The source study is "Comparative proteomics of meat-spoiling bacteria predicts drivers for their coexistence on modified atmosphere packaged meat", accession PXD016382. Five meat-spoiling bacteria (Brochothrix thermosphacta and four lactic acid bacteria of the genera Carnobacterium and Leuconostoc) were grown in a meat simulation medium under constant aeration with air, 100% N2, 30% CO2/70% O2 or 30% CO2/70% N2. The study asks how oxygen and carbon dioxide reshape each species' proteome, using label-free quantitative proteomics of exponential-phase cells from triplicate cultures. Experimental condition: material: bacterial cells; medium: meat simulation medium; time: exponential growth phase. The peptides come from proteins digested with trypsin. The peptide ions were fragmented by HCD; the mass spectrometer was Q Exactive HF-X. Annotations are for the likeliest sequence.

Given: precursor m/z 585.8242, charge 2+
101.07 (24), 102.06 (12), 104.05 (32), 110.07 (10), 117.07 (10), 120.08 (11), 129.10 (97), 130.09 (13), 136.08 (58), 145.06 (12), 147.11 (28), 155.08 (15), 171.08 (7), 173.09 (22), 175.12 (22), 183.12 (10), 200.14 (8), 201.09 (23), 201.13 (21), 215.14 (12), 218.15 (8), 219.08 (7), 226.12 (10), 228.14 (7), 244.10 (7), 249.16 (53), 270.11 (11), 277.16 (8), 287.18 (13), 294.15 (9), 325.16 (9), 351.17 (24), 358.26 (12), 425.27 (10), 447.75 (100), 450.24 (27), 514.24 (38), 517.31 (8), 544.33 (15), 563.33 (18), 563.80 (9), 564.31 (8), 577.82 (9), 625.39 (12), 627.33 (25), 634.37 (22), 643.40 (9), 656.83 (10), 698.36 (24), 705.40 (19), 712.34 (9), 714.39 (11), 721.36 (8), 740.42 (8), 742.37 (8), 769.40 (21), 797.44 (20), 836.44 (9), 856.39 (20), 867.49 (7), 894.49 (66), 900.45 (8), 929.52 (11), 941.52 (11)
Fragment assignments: 175.12 [y1], 425.27 [y3], 625.39 [y5], 740.42 [y6], 797.44 [y7], 894.49 [y8], 447.75 [y8^2], 277.16 [b2], 249.16 [a2], 270.11 [PGD internal], 110.07 [Imm-H], 136.08 [Imm-Y]
Best candidate: YIPGDSIIHR (firm, 99%)
Calculated mass: 1169.6193 Da | Precursor mass error: +12.4 ppm | Protein's organism: Carnobacterium divergens | Stretches of unproven order: Y1-I2, S6-I7, I8-H9
Apparently also in the isolation window: GSQDDKGPAMAALYGM(ox)K [z=3] - 145.06 [b2], 147.11 [y1], 294.15 [y2], 351.17 [y3], 514.24 [y4], 627.33 [y5], 698.36 [y6], 769.40 [y7], 856.39 [b9], 900.45 [y8]